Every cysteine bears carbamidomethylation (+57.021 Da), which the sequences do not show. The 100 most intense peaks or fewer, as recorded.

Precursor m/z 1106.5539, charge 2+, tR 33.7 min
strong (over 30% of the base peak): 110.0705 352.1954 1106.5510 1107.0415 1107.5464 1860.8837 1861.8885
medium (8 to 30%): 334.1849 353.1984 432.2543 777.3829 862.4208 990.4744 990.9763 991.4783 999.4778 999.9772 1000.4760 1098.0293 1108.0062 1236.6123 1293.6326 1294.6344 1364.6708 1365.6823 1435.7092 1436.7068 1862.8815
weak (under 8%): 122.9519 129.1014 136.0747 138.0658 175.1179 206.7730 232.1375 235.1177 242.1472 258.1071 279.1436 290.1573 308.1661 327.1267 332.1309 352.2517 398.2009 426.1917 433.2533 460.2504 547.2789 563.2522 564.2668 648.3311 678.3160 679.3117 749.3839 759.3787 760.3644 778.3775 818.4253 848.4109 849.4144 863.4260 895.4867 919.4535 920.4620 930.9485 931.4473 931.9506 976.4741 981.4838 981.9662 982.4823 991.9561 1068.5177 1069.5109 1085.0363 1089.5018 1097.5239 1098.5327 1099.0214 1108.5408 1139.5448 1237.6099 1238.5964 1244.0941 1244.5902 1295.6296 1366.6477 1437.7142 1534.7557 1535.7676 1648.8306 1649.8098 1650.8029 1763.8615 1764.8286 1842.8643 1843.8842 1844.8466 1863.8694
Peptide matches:
1. TLHPDNVAAGPASYGLTDSLGR (confidence 0.99)
Calculated monoisotopic mass: 2211.0920 Da
Precursor mass error: +0.6 ppm
Explained intensity: 76%
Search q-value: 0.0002
Fragment annotation:
y1: 175.1179
y2: 232.1375
y4: 432.2543
y5: 547.2789
y6: 648.3311
y8: 818.4253
y9: 981.4838
y10: 1068.5177
y11: 1139.5448
y12: 1236.6123
y13: 1293.6326
y14: 1364.6708
y15: 1435.7092
y16: 1534.7557
y17: 1648.8306
y18: 1763.8615
y19: 1860.8837
y19++: 930.9485
y20++: 999.4778
b3: 352.1954
b5: 564.2668
b6: 678.3160
b7: 777.3829
b8: 848.4109
b9: 919.4535
b10: 976.4741
y19-H2O: 1842.8643
y19-NH3: 1843.8842
y20-H2O++: 990.4744
b3-H2O: 334.1849
b7-H2O: 759.3787
b7-NH3: 760.3644
b20-H2O++: 981.9662
a7: 749.3839
prec-H2O++: 1097.5239
prec-NH3++: 1098.0293
prec++: 1106.5510
int(HP): 235.1177
int(VAA): 242.1472
int(PDN): 327.1267
int(PDNV): 426.1917
Imm-H: 110.0705
Imm-Y: 136.0747
b3 13C: 353.1984
y4 13C: 433.2533
b8 13C: 849.4144
b9 13C: 920.4620
y19++ 13C: 931.4473
y19++ 13C2: 931.9506
y9 13C: 982.4823
y20-H2O++ 13C: 990.9763
y20-H2O++ 13C2: 991.4783
y20++ 13C: 999.9772
y20++ 13C2: 1000.4760
prec-NH3++ 13C: 1098.5327
y12 13C: 1237.6099
y13 13C: 1294.6344
y13 13C2: 1295.6296
y14 13C: 1365.6823
y15 13C: 1436.7068
y15 13C2: 1437.7142
y16 13C: 1535.7676
y19 13C: 1861.8885
y19 13C2: 1862.8815
y19 13C3: 1863.8694

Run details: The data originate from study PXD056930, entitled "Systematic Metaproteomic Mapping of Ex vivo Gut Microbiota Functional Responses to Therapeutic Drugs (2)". The sample: organism: human gut metagenome; material: feces (ex vivo cultured gut microbiota). Peptides were generated by digestion with trypsin. Instrument used: Orbitrap Exploris 480. Fragmentation used: HCD.